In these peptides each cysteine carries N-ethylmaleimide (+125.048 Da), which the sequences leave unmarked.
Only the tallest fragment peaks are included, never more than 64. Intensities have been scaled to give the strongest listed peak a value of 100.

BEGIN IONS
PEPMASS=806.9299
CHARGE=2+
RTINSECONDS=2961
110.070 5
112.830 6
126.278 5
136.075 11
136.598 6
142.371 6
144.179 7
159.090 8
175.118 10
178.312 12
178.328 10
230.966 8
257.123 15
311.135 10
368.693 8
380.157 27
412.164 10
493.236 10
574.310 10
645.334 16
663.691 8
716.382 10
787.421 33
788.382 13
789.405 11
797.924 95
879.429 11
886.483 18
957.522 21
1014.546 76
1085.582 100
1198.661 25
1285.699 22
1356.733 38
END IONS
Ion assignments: 175.118 y1 +R, 574.310 y4 +HYV, 716.382 y6 +AA, 787.421 y7 +A, 886.483 y8 +V, 957.522 y9 +A, 1014.546 y10 +G, 1085.582 y11 +A, 1198.661 y12 +I, 1285.699 y13 +S, 1356.733 y14 +A, 257.123 b2 +QQ, 311.135 b3-NH3, 797.924 precursor-H2O++, 110.070 immonium H, 136.075 immonium Y
Ranked matches:
#1 QQASIAGAVAAAHYVR - 99%
Modified residues: none
Elemental formula: C70H113N23O21
Mass error: -1.8 ppm
Explained intensity: 73%
Precursor neutral mass: 1611.845 Da
Stretches of unproven order: H13-V15

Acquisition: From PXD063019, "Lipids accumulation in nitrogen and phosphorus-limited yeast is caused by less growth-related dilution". Species listed for the study: Yarrowia lipolytica and Rhodotorula toruloides. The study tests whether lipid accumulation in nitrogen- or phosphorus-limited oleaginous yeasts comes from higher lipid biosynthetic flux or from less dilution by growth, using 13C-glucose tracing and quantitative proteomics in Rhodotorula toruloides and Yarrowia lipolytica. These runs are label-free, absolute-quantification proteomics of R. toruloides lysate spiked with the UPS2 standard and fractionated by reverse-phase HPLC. Experimental condition: strain: IFO0880; material: cells; method: label-free data-dependent acquisition, Orbitrap Fusion Lumos. The digestion used trypsin. Precursors were fragmented using HCD.